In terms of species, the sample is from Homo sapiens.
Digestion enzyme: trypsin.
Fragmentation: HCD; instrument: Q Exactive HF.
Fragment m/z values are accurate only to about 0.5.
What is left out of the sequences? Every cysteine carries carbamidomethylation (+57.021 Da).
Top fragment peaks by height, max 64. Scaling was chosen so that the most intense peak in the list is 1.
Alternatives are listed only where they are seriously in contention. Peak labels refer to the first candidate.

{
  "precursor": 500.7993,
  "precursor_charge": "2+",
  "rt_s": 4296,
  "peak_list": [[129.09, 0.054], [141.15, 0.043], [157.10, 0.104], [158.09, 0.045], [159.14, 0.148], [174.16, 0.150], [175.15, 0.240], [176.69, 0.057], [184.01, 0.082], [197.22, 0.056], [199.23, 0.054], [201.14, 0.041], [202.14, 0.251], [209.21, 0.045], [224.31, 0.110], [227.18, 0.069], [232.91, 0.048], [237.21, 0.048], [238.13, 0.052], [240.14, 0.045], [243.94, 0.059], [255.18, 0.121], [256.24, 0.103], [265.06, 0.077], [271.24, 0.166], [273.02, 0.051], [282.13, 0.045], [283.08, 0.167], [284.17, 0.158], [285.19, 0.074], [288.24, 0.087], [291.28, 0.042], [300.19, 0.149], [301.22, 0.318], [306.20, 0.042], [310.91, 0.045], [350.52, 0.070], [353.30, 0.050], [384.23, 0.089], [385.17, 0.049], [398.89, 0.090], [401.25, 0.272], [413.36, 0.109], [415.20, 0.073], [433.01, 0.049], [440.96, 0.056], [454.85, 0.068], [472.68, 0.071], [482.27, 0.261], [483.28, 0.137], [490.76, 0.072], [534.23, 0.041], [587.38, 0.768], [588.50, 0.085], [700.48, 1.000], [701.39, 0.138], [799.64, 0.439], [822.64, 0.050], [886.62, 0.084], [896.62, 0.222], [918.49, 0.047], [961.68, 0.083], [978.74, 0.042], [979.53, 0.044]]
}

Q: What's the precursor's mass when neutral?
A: M = (m/z − 1.00728) × 2 = 999.584 Da.

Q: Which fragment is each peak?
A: {"y1-H2O": 157.10, "Imm-W": 159.14, "a2": 174.16, "y1": 175.15, "b2-H2O": 184.01, "b2": 202.14, "y2-NH3": 271.24, "b3-H2O": 283.08, "y2": 288.24, "b3": 301.22, "y3-NH3": 384.23, "y3": 401.25, "y4": 587.38, "y4 13C": 588.50, "y5": 700.48, "y5 13C": 701.39, "y6": 799.64, "y7": 886.62}

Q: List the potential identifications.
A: NSVLWLLR
Est. probability: 0.99
Also possible: none in contention

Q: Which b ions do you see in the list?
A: b2 and b3.

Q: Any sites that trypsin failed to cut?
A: No.

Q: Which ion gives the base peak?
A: m/z: 700.48 | Ion: y5 | Description: the last 5 residues (LWLLR), charge 1+